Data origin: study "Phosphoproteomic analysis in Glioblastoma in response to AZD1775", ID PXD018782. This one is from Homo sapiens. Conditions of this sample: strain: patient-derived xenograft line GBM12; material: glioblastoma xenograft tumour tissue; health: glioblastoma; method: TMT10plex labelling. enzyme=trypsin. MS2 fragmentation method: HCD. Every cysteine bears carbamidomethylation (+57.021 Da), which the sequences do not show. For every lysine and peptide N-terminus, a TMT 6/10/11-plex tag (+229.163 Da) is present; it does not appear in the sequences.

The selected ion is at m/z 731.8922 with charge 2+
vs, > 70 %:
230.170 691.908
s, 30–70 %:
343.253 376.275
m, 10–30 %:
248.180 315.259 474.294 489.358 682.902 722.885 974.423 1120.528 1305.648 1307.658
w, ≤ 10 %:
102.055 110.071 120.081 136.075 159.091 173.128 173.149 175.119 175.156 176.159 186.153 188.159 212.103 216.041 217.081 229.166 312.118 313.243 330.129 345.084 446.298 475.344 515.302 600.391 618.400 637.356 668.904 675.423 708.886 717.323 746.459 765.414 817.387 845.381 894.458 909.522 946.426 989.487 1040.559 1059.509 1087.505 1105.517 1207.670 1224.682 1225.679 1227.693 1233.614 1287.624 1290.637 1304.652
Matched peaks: imm(E) 102.055 | imm(Y) 136.075 | imm(Y(ph)) 216.041 | whole tag 230.170 | a1 315.259 | b1 343.253 | y1 376.275 | a2 446.298 | b2 474.294 | y2 489.358 | y3-H2O 600.391 | y3 618.400 | p-H3PO4++ 682.902 | b3 717.323 | p-H2O++ 722.885 | y4 746.459 | a4 817.387 | b4 845.381 | a5 946.426 | b5 974.423 | y5 989.487 | a6 1059.509 | b6 1087.505 | y6 1120.528
Interpretation: LMY(+79.97)QELK (99%)
Molecular formula: C58[13C]8H110N11[15N]2O19PS
Calculated monoisotopic mass: 1461.7708 Da
Precursor mass error: -0.7 ppm
Explained intensity: 53%
Cleavages seen: 6 of 6
Precursor neutral mass: 1461.770 Da
Order taken from the database: none